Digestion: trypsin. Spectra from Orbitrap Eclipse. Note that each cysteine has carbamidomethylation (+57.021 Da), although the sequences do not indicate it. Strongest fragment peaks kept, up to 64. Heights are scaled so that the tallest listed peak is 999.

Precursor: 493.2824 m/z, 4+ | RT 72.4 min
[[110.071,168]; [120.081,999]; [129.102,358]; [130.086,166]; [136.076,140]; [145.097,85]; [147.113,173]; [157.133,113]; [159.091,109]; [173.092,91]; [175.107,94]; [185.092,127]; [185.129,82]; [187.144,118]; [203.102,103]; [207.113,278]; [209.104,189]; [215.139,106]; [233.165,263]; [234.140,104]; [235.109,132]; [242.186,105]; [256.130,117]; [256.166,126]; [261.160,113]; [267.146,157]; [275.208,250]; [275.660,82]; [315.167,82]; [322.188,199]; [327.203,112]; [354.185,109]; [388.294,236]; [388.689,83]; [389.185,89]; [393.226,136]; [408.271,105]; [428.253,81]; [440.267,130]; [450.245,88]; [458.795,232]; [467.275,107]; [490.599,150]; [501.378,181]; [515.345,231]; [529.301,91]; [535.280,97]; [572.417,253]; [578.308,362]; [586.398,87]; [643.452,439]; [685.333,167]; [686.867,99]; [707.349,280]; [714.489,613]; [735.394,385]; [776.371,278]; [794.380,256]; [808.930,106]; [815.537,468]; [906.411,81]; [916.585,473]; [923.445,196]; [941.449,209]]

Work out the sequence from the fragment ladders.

A precursor at m/z 493.2824 with charge 4+ means a neutral mass of 1969.100 Da.

For the y series, read from the C-terminus and start from water plus a proton (19.018):
y1 147.113: +128.095 = K
y2 275.208: +128.095 = K
y3 388.294: +113.086 = L/I
y4 501.378: +113.084 = L/I
y5 572.417: +71.039 = A
y6 643.452: +71.035 = A
y7 714.489: +71.037 = A
y8 815.537: +101.048 = T
y9 916.585: +101.048 = T
Step from the final y ion to the whole peptide (MH+): 1053.52 = a gap (residues unknown)

The b series is read from the N-terminus and starts from a proton (1.007):
b2 185.129: +184.122 = a gap that could be A + L/I
b3 322.188: +137.059 = H
b4 393.226: +71.038 = A
b5 450.245: +57.019 = G
b6 578.308: +128.063 = Q
b7 707.349: +129.041 = E
b8 794.380: +87.031 = S
b9 941.449: +147.069 = F

From b 941.449, y 916.585 and the neutral mass: 113.08 = L/I

From these steps alone: <gap 184.122>HAGQESFLTTAAALLKK. Read L as L or I.

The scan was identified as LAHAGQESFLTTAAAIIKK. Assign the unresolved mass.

LA accounts for the 184.122 gap (calc. 184.121).
Total: 1969.100 Da calculated, 1969.100 Da from the precursor.

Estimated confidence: 0.99
Interpreted peaks: 147.113 y1, 275.208 y2, 388.294 y3, 501.378 y4, 572.417 y5, 643.452 y6, 714.489 y7, 815.537 y8, 408.271 y8(2+), 916.585 y9, 458.795 y9(2+), 185.129 b2, 322.188 b3, 393.226 b4, 450.245 b5, 578.308 b6, 707.349 b7, 794.380 b8, 941.449 b9, 129.102 y1-18, 130.086 y1-17, 776.371 b8-18, 388.689 b8-18(2+), 389.185 b8-17(2+), 923.445 b9-18, 157.133 a2, 145.097 int. TA-28, 173.092 int. TA, 175.107 int. TT-28, 185.092 int. TT-18, 187.144 int. LT-28, 203.102 int. TT, 207.113 int. SF-28, 209.104 int. AH, 215.139 int. LT, 233.165 int. FL-28, 235.109 int. SF, 242.186 int. IK, 256.166 int. AAI, 261.160 int. FL, 315.167 int. TAAA, 327.203 int. AAAI, 110.071 H immonium, 120.081 F immonium